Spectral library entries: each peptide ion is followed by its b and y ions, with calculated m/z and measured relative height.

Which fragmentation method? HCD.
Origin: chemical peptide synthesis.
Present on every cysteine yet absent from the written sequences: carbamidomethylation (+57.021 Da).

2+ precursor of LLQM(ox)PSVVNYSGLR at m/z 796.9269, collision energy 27
175.119;2 = y1
227.175;8 = b2
345.224;2 = y3
355.234;31 = b3
432.257;5 = y4
502.269;28 = b4
546.296;12 = y10(2+)
595.320;4 = y5
619.814;10 = y11(2+)
683.843;17 = y12(2+)
709.363;12 = y6
740.385;3 = y13(2+)
785.423;2 = b7
808.431;16 = y7
884.491;1 = b8
907.500;4 = y8
994.532;5 = y9
1091.584;100 = y10
1238.620;15 = y11
1366.678;3 = y12

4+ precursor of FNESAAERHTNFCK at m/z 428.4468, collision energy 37
147.113;48 = y1
262.119;29 = b2
307.143;100 = y2
335.155;2 = y5(2+)
388.186;2 = y9(3+)
391.161;1 = b3
403.684;4 = y6(2+)
411.865;7 = y10(3+)
440.875;3 = y11(3+)
454.212;42 = y3
481.735;16 = y7(2+)
521.739;6 = b9(2+)
546.256;18 = y8(2+)
568.255;26 = y4
572.263;4 = b10(2+)
581.775;51 = y9(2+)
617.293;41 = y10(2+)
620.267;3 = b6
660.809;30 = y11(2+)
669.302;18 = y5
725.331;5 = y12(2+)
782.352;3 = y13(2+)
806.361;11 = y6
962.463;4 = y7
1091.505;2 = y8

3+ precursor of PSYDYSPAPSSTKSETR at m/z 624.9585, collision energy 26
175.119;2 = y1
185.092;48 = b2
276.167;28 = y2
348.155;8 = b3
404.712;4 = y7(2+)
405.209;2 = y3
448.228;2 = y8(2+)
463.182;36 = b4
492.241;14 = y4
496.754;87 = y9(2+)
532.273;7 = y10(2+)
580.799;80 = y11(2+)
620.336;8 = y5
624.315;86 = y12(2+)
626.246;14 = b5
705.847;62 = y13(2+)
713.278;21 = b6
721.384;7 = y6
763.360;61 = y14(2+)
799.354;10 = b15(2+)
808.416;8 = y7
844.892;100 = y15(2+)
881.368;19 = b8
888.408;80 = y16(2+)
895.448;9 = y8
992.501;40 = y9
1063.538;5 = y10
1065.452;1 = b10
1160.591;16 = y11
1247.623;3 = y12

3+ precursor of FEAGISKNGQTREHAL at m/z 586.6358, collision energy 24
132.102;4 = y1
203.139;5 = y2
277.118;36 = b2
348.155;5 = b3
405.177;4 = b4
620.823;18 = y11(2+)
677.365;5 = y12(2+)
705.876;27 = y13(2+)
741.395;100 = y14(2+)
778.384;11 = b14(2+)
805.916;12 = y15(2+)
813.903;4 = b15(2+)

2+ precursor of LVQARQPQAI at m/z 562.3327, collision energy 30
132.102;15 = y1
203.139;32 = y2
213.160;53 = b2
341.218;19 = b3
428.250;20 = y4
456.257;12 = y8(2+)
461.267;14 = b8(2+)
496.785;24 = b9(2+)
568.357;16 = b5
696.415;44 = b6
712.410;16 = y6
783.447;49 = y7
911.506;100 = y8
921.526;23 = b8
992.564;11 = b9

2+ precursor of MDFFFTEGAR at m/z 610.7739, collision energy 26
175.119;4 = y1
247.075;52 = b2
303.178;11 = y3
394.143;44 = b3
414.206;2 = y7(2+)
432.220;9 = y4
487.740;6 = y8(2+)
533.268;44 = y5
541.212;7 = b4
680.336;100 = y6
688.280;2 = b5
827.405;68 = y7
974.473;43 = y8
1089.500;29 = y9

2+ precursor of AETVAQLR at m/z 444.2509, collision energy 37
175.119;24 = y1
201.087;40 = b2
288.203;10 = y2
302.135;7 = b3
416.262;16 = y3
487.299;100 = y4
586.367;38 = y5
687.415;68 = y6
816.457;3 = y7

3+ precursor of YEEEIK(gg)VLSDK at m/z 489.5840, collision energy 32
147.113;25 = y1
262.140;31 = y2
293.113;54 = b2
349.172;97 = y3
402.235;13 = y6(2+)
422.156;21 = b3
458.777;8 = y7(2+)
462.256;100 = y4
551.198;41 = b4
561.324;100 = y5
587.819;1 = y9(2+)
652.341;1 = y10(2+)
664.282;14 = b5
803.462;28 = y6
906.420;5 = b6
916.546;9 = y7
1005.489;1 = b7
1045.589;5 = y8

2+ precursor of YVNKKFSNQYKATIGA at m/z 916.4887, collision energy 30
260.160;18 = y3
263.139;54 = b2
377.182;30 = b3
432.245;7 = y5
505.277;13 = b4
560.340;36 = y6
633.372;25 = b5
700.870;34 = b11(2+)
723.404;15 = y7
736.388;46 = b12(2+)
780.440;34 = b6
785.423;19 = y14(2+)
786.912;100 = b13(2+)
834.957;52 = y15(2+)
843.454;84 = b14(2+)
871.965;20 = b15(2+)
965.505;10 = y9
981.515;12 = b8
1052.537;17 = y10
1109.574;25 = b9
1199.605;30 = y11
1272.637;19 = b10
1327.700;21 = y12
1400.732;12 = b11

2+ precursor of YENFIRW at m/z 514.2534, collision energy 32
205.097;3 = y1
293.113;22 = b2
361.198;13 = y2
407.156;5 = b3
474.282;15 = y3
554.225;1 = b4
621.351;20 = y4
735.394;100 = y5
823.410;2 = b6
864.436;40 = y6

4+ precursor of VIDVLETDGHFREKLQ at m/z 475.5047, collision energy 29
147.076;16 = y1
213.160;29 = b2
260.160;10 = y2
319.847;1 = y7(3+)
328.187;57 = b3
338.854;3 = y8(3+)
377.196;5 = y9(3+)
388.255;3 = y3
410.737;1 = y6(2+)
410.879;8 = y10(3+)
427.255;25 = b4
479.267;6 = y7(2+)
491.588;3 = y12(3+)
507.778;42 = y8(2+)
517.298;2 = y4
540.339;6 = b5
565.291;64 = y9(2+)
615.815;100 = y10(2+)
669.382;2 = b6
673.399;3 = y5
680.336;55 = y11(2+)
736.878;54 = y12(2+)
786.412;5 = y13(2+)
820.468;6 = y6
843.926;5 = y14(2+)
957.526;1 = y7
1014.548;3 = y8
1129.575;3 = y9
1230.623;1 = y10

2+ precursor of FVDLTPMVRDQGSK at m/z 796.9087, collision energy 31
147.113;3 = y1
234.145;3 = y2
247.144;16 = b2
291.166;3 = y3
362.171;47 = b3
419.225;7 = y4
475.255;6 = b4
509.261;20 = y9(2+)
534.252;1 = y5
559.785;8 = y10(2+)
576.303;10 = b5
616.327;10 = y11(2+)
673.840;15 = y12(2+)
690.353;5 = y6
723.375;5 = y13(2+)
789.421;3 = y7
920.462;3 = y8
1017.515;100 = y9
1118.562;24 = y10
1174.593;6 = b10
1231.646;6 = y11
1302.651;2 = b11
1346.673;18 = y12
1359.673;1 = b12
1446.705;2 = b13

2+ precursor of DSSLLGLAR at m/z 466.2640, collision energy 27
175.119;4 = y1
203.066;12 = b2
246.156;7 = y2
265.176;3 = y5(2+)
290.098;13 = b3
321.719;1 = y6(2+)
359.240;6 = y3
403.182;11 = b4
416.262;100 = y4
516.266;3 = b5
529.346;83 = y5
642.430;20 = y6
729.462;26 = y7